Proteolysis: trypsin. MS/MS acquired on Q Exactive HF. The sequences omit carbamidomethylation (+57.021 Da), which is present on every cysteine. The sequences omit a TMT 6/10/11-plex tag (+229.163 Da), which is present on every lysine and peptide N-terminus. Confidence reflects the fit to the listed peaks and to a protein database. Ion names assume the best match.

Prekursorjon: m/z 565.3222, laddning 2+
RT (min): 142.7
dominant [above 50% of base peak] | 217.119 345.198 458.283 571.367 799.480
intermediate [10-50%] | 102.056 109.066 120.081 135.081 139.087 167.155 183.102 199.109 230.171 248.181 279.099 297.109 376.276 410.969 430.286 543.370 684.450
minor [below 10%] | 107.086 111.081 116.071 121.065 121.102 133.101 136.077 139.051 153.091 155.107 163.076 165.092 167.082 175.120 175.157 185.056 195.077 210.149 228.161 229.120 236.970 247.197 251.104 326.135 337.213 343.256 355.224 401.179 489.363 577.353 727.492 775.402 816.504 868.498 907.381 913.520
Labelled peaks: y1-18 at 102.056, y2-18 at 199.109, y2 at 217.119, int LD at 229.120, cleaved tag at 230.171, b1 at 345.198, a2 at 430.286, b2 at 458.283, a3 at 543.370, b3 at 571.367, b4 at 684.450, b5 at 799.480, b6 at 913.520
Peptide: DIILDNPT
Estimated confidence: 98%
PTMs: only the fixed ones; Chemical formula: C47[13C]4H85N10[15N]O17; Calculated monoisotopic mass: 1128.6229 Da; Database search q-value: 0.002; Order not shown by the fragments: P7-T8